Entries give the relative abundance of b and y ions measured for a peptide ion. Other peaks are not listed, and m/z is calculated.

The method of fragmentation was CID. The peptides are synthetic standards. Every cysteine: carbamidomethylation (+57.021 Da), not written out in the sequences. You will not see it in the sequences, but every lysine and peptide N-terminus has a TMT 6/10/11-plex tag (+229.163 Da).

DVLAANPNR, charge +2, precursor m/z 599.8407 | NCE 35
175.119 (0.060) <y1>
345.197 (0.650) <b1>
386.215 (0.200) <y3>
444.266 (0.420) <b2>
500.258 (0.130) <y4>
557.350 (0.490) <b3>
571.295 (0.210) <y5>
628.387 (0.460) <b4>
642.332 (0.390) <y6>
699.424 (0.510) <b5>
755.416 (0.560) <y7>
813.467 (1.000) <b6>
854.484 (0.590) <y8>
910.520 (0.030) <b7>
1024.562 (0.230) <b8>

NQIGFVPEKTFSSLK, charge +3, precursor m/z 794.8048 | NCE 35
344.213 (0.080) <b1>
376.276 (0.140) <y1>
472.272 (0.220) <b2>
489.360 (0.030) <y2>
576.392 (0.080) <y3>
585.356 (0.220) <b3>
634.903 (0.200) <y7²⁺>
642.377 (0.160) <b4>
663.424 (0.160) <y4>
736.437 (0.230) <b9²⁺>
747.950 (1.000) <y9²⁺>
786.961 (0.090) <b10²⁺>
810.492 (0.120) <y5>
860.495 (0.140) <b11²⁺>
871.019 (0.120) <y11²⁺>
888.514 (0.320) <b6>
899.529 (0.640) <y12²⁺>
904.011 (0.120) <b12²⁺>
911.540 (0.120) <y6>
947.527 (0.100) <b13²⁺>
956.071 (0.140) <y13²⁺>
1004.069 (0.050) <b14²⁺>
1020.101 (0.060) <y14²⁺>
1114.609 (0.520) <b8>
1268.798 (0.020) <y7>
1494.893 (0.100) <y9>

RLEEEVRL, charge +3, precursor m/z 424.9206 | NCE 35
314.703 (0.020) <b3²⁺>
379.224 (0.030) <b4²⁺>
386.271 (0.030) <b1>
387.271 (1.000) <y3>
443.745 (0.080) <b5²⁺>
444.245 (0.040) <y7²⁺>
493.279 (0.030) <b6²⁺>
516.314 (0.020) <y4>
645.357 (0.010) <y5>

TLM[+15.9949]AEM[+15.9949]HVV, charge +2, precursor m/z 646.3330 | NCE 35
354.214 (0.020) <y3>
501.249 (0.030) <y4>
538.259 (0.760) <b7²⁺>
587.794 (1.000) <b8²⁺>
591.337 (0.020) <b3>
662.374 (0.010) <b4>
791.417 (0.080) <b5>
938.452 (0.110) <b6>
1075.511 (0.020) <b7>

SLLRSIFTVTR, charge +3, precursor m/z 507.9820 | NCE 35
175.119 (0.220) <y1>
276.167 (0.040) <y2>
312.179 (0.030) <y5²⁺>
317.202 (0.060) <b1>
350.239 (0.390) <b4²⁺>
375.235 (0.110) <y3>
393.755 (0.100) <b5²⁺>
412.237 (0.030) <y7²⁺>
430.286 (0.220) <b2>
450.297 (0.130) <b6²⁺>
476.283 (0.350) <y4>
490.288 (0.110) <y8²⁺>
523.832 (0.120) <b7²⁺>
543.370 (0.260) <b3>
546.830 (0.030) <y9²⁺>
574.355 (0.370) <b8²⁺>
603.372 (0.060) <y10²⁺>
623.351 (1.000) <y5>
674.414 (0.330) <b10²⁺>
699.471 (0.020) <b4>
736.435 (0.160) <y6>
823.467 (0.320) <y7>
1046.656 (0.010) <b7>
1147.704 (0.030) <b8>

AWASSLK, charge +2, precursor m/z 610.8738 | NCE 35
301.207 (0.700) <b1>
376.276 (0.580) <y1>
460.774 (0.070) <y6²⁺>
487.287 (0.670) <b2>
489.360 (0.330) <y2>
558.324 (0.740) <b3>
576.392 (0.430) <y3>
645.356 (0.320) <b4>
663.424 (0.880) <y4>
732.388 (0.250) <b5>
734.461 (1.000) <y5>
845.472 (0.260) <b6>
920.540 (0.990) <y6>

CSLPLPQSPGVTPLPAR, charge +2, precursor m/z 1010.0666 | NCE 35
343.209 (0.020) <y3>
390.201 (0.120) <b1>
477.233 (0.240) <b2>
553.346 (0.070) <y5>
561.817 (0.010) <y11²⁺>
590.317 (0.490) <b3>
610.343 (0.020) <y12²⁺>
654.393 (0.080) <y6>
687.370 (0.090) <b4>
715.412 (0.010) <y14²⁺>
753.462 (0.010) <y7>
771.954 (0.010) <y15²⁺>
800.454 (0.470) <b5>
810.483 (0.020) <y8>
907.536 (0.170) <y9>
994.568 (0.080) <y10>
1025.565 (0.050) <b7>
1112.597 (0.090) <b8>
1122.627 (0.020) <y11>
1219.679 (0.730) <y12>
1332.763 (0.050) <y13>
1365.740 (0.070) <b11>
1429.816 (1.000) <y14>
1466.787 (0.050) <b12>
1542.900 (0.070) <y15>
1629.932 (0.100) <y16>
1676.924 (0.040) <b14>
1845.014 (0.020) <b16>

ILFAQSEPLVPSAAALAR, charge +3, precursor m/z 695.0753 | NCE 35
343.254 (0.020) <b1>
359.240 (0.020) <y3>
378.722 (0.111) <y8²⁺>
428.256 (0.040) <y9²⁺>
430.277 (0.030) <y4>
456.338 (0.030) <b2>
501.314 (0.131) <y5>
533.324 (0.505) <y11²⁺>
572.352 (0.020) <y6>
597.846 (0.030) <y12²⁺>
603.407 (0.101) <b3>
641.362 (0.040) <y13²⁺>
659.383 (0.071) <y7>
674.444 (0.091) <b4>
756.436 (1.000) <y8>
802.502 (0.141) <b5>
855.505 (0.101) <y9>
889.534 (0.020) <b6>
968.589 (0.030) <y10>
1018.577 (0.525) <b7>
1065.641 (0.354) <y11>
1228.714 (0.020) <b9>
1327.782 (0.050) <b10>

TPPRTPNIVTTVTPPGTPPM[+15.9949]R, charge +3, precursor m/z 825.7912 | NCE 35
331.218 (0.010) <b1>
434.721 (0.020) <y8²⁺>
603.364 (0.020) <b9²⁺>
653.888 (0.010) <b10²⁺>
704.411 (0.030) <b11²⁺>
753.946 (0.060) <b12²⁺>
771.382 (0.010) <y7>
782.472 (0.040) <b5>
798.924 (0.060) <y15²⁺>
804.470 (1.000) <b13²⁺>
868.435 (0.050) <y8>
969.482 (0.020) <y9>
980.557 (0.010) <b17²⁺>
1073.078 (0.030) <y20²⁺>

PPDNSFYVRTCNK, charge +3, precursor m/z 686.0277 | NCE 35
376.276 (0.040) <y1>
490.319 (0.040) <y2>
503.787 (0.010) <y6²⁺>
539.303 (0.350) <b3>
585.319 (0.020) <y7²⁺>
650.349 (0.090) <y3>
653.346 (0.110) <b4>
658.853 (0.030) <y8²⁺>
702.369 (0.030) <y9²⁺>
740.378 (0.040) <b5>
751.397 (0.170) <y4>
759.390 (1.000) <y10²⁺>
816.904 (0.050) <y11²⁺>
840.904 (0.030) <b12²⁺>
865.430 (0.310) <y12²⁺>
887.446 (0.090) <b6>
907.498 (0.010) <y5>
1050.509 (0.060) <b7>
1149.578 (0.030) <b8>

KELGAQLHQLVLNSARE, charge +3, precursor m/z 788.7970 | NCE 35
345.182 (0.030) <y6²⁺>
358.739 (0.060) <b2²⁺>
375.199 (0.020) <y3>
415.281 (0.030) <b3²⁺>
443.792 (0.060) <b4²⁺>
451.259 (0.020) <y8²⁺>
462.231 (0.050) <y4>
479.310 (0.070) <b5²⁺>
515.288 (0.050) <y9²⁺>
543.340 (0.570) <b6²⁺>
576.274 (0.140) <y5>
583.817 (0.110) <y10²⁺>
587.428 (0.110) <b1>
599.882 (0.680) <b7²⁺>
640.359 (0.040) <y11²⁺>
668.411 (0.390) <b8²⁺>
689.358 (0.290) <y6>
704.389 (0.020) <y12²⁺>
716.471 (0.180) <b2>
732.440 (0.970) <b9²⁺>
739.907 (1.000) <y13²⁺>
768.418 (0.170) <y14²⁺>
824.960 (0.100) <y15²⁺>
829.555 (0.080) <b3>
838.517 (0.320) <b11²⁺>
886.576 (0.050) <b4>
889.481 (0.020) <y16²⁺>
895.059 (0.130) <b12²⁺>
901.510 (0.460) <y8>
952.080 (0.060) <b13²⁺>
957.613 (0.070) <b5>
995.596 (0.030) <b14²⁺>
1029.569 (0.400) <y9>
1031.115 (0.130) <b15²⁺>
1085.672 (0.130) <b6>
1109.165 (0.030) <b16²⁺>
1166.628 (0.180) <y10>
1198.756 (0.200) <b7>
1279.712 (0.040) <y11>
1335.815 (0.010) <b8>
1648.913 (0.010) <y15>

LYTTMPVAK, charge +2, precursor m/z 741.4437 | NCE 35
343.254 (0.190) <b1>
376.276 (0.150) <y1>
447.313 (0.160) <y2>
506.318 (0.200) <b2>
546.381 (0.030) <y3>
607.365 (0.150) <b3>
643.434 (1.000) <y4>
708.413 (0.330) <b4>
774.474 (0.200) <y5>
839.453 (0.500) <b5>
875.522 (0.220) <y6>
936.506 (0.020) <b6>
976.570 (0.300) <y7>
1035.575 (0.110) <b7>
1106.612 (0.100) <b8>
1139.633 (0.350) <y8>

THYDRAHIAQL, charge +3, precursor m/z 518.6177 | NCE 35
260.160 (0.042) <y2>
331.198 (0.028) <y3>
404.743 (0.014) <y7²⁺>
444.282 (0.014) <y4>
451.738 (0.028) <b5²⁺>
468.277 (0.014) <b2>
487.256 (0.028) <b6²⁺>
555.786 (0.211) <b7²⁺>
612.318 (0.437) <y10²⁺>
647.846 (1.000) <b9²⁺>
711.876 (0.352) <b10²⁺>
746.367 (0.028) <b4>

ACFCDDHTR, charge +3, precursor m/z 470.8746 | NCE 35
175.119 (0.098) <y1>
207.116 (0.132) <y3²⁺>
264.630 (0.224) <y4²⁺>
276.167 (0.210) <y2>
301.207 (0.039) <b1>
322.143 (0.063) <y5²⁺>
402.159 (0.117) <y6²⁺>
413.226 (0.249) <y3>
461.238 (1.000) <b2>
528.253 (0.200) <y4>
555.708 (0.049) <y8²⁺>
568.229 (0.083) <b7²⁺>
608.306 (0.332) <b3>
618.752 (0.137) <b8²⁺>
643.279 (0.488) <y5>
768.337 (0.063) <b4>
803.310 (0.102) <y6>
883.364 (0.107) <b5>
950.378 (0.010) <y7>
998.391 (0.083) <b6>